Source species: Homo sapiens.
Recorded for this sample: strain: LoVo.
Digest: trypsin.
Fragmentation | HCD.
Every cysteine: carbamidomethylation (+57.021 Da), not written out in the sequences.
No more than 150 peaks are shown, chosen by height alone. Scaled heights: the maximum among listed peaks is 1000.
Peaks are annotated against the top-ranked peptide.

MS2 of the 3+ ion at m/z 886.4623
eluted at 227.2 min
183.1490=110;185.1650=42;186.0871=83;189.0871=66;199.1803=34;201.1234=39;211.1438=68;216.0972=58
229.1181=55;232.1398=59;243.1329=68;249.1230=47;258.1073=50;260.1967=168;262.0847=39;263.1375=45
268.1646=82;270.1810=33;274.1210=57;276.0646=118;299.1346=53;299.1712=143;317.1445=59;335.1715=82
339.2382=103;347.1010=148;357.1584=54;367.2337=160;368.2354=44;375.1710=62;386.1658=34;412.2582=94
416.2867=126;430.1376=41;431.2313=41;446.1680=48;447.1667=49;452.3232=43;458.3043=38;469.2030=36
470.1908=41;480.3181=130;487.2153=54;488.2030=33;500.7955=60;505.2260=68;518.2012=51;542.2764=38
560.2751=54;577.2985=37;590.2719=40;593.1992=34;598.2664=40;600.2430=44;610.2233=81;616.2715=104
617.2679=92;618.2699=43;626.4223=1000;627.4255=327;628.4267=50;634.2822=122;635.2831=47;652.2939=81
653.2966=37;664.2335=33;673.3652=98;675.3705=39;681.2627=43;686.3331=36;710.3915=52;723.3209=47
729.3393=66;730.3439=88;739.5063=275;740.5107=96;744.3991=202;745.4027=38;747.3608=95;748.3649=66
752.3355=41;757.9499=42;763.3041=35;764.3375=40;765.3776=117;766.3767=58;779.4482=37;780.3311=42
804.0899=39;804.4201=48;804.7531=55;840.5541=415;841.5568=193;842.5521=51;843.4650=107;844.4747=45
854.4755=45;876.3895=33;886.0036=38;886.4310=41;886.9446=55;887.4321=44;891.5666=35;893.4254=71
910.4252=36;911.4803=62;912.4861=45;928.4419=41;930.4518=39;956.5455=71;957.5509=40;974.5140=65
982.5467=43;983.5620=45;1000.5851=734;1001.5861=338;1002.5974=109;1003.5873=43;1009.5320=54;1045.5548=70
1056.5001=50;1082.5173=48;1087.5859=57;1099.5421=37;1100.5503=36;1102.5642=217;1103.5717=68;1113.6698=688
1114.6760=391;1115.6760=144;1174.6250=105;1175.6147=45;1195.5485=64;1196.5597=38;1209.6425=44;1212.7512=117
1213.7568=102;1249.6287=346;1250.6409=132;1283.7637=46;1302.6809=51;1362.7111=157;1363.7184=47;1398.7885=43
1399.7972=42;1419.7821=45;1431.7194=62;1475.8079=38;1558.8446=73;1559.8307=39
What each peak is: 260.20 -> y2 +LK; 416.29 -> y4 +GV; 626.42 -> y6 +PL; 739.51 -> y7 +L; 840.55 -> y8 +T; 1000.59 -> y9 +C; 500.80 -> y9 2+; 1113.67 -> y10 +L; 1283.76 -> y12 +AV; 1558.84 -> y14 +CD; 189.09 -> b2 +ST; 505.23 -> b5 +SQT; 652.29 -> b6 +F; 765.38 -> b7 +I; 928.44 -> b8 +Y; 1099.54 -> b9 +K[Carbamyl]; 723.32 -> b12 2+ +CDA; 983.56 -> y9-NH3; 258.11 -> b3-H2O; 386.17 -> b4-H2O; 487.22 -> b5-H2O; 488.20 -> b5-NH3; 634.28 -> b6-H2O; 747.36 -> b7-H2O; 910.43 -> b8-H2O; 1082.52 -> b9-NH3; 764.34 -> b13-NH3 2+; 1056.50 -> b18-NH3 2+; 183.15 -> internal LP-CO; 211.14 -> internal LP; 216.10 -> internal SQ; 249.12 -> internal TF; 262.08 -> internal CT; 268.16 -> internal PLG; 270.18 -> internal LGV; 274.12 -> internal LC; 276.06 -> internal CD; 299.13 -> internal TSQ-H2O; 317.14 -> internal TSQ; 335.17 -> internal YK[Carbamyl]; 347.10 -> internal CDA; 357.16 -> internal LCT-H2O; 367.23 -> internal PLGV; 375.17 -> internal LCT; 446.17 -> internal CDAV; 447.17 -> internal K[Carbamyl]CD; 480.32 -> internal PLGVL; 518.20 -> internal K[Carbamyl]CDA; 368.24 -> internal PLGV M+1; 627.43 -> y6 M+1; 628.43 -> y6 M+2; 635.28 -> b6-H2O M+1; 653.30 -> b6 M+1; 740.51 -> y7 M+1; 748.36 -> b7-H2O M+1; 766.38 -> b7 M+1; 841.56 -> y8 M+1; 1001.59 -> y9 M+1; 1002.60 -> y9 M+2; 1100.55 -> b9 M+1; 1114.68 -> y10 M+1; 1115.68 -> y10 M+2
Best hit: STSQTFIYK[Carbamyl]CDAVLCTLPLGVLK, probability 0.99
Error: +1.7 ppm
Explained intensity: 59%
Bonds covered: 15 of 22
Protein: Lysine-specific histone demethylase 1A (KDM1A, O60341)
Taxon: Homo sapiens
Precursor neutral mass: 2656.365 Da
Stretches of unproven order: S1-T2, S3-T5, C10-D11, P18-L19, G20-V21, L22-K23